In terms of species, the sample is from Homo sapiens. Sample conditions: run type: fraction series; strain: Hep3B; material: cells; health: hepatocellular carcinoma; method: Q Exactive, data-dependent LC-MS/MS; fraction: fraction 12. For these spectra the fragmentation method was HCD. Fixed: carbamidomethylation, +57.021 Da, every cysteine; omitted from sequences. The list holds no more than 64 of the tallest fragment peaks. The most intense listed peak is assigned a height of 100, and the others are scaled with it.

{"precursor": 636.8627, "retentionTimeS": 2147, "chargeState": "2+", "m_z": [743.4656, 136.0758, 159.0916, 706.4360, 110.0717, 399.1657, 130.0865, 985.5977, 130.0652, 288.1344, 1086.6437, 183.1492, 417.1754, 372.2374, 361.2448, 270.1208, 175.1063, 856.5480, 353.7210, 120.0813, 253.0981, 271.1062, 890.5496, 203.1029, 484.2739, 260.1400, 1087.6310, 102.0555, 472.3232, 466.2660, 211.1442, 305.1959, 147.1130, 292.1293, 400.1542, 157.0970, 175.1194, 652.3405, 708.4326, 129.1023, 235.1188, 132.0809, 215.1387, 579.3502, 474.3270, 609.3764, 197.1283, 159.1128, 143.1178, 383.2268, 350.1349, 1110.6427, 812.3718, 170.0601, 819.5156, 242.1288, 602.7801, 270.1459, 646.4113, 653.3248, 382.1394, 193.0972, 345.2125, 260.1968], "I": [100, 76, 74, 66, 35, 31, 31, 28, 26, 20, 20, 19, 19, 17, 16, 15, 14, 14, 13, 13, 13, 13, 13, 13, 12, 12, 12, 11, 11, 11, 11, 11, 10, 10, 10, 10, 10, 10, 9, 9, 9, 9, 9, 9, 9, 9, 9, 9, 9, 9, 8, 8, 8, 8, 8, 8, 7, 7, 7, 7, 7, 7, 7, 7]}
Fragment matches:
m/z 743.4656: y7
m/z 159.0916: Imm-W
m/z 399.1657: b3-H2O
m/z 130.0865: y1-NH3
m/z 985.5977: y9
m/z 288.1344: b2
m/z 1086.6437: y10
m/z 183.1492: IP-CO internal
m/z 417.1754: b3
m/z 372.2374: y7^2
m/z 361.2448: y3
m/z 270.1208: b2-H2O
m/z 856.5480: y8
m/z 484.2739: PTAIT internal
m/z 260.1400: a2
m/z 102.0555: Imm-E
m/z 211.1442: IP internal
m/z 147.1130: y1
m/z 129.1023: y1-H2O
m/z 215.1387: IT internal
m/z 474.3270: y4
m/z 197.1283: IT-H2O internal
m/z 383.2268: IPTA internal
m/z 270.1459: PTA internal
m/z 646.4113: y6
m/z 260.1968: y2
Likeliest peptide: WTEIPTAITIK
Est. probability: 99%
Other contenders: n/a
Modified residues: none | Molecular formula: C60H97N13O17 | Theoretical neutral mass: 1271.7125 Da | Source protein: Inositol 1,4,5-trisphosphate-gated calcium channel ITPR3 (ITPR3, Q14573) | Protein positions: 803-813 | Stretches of unproven order: T6-A7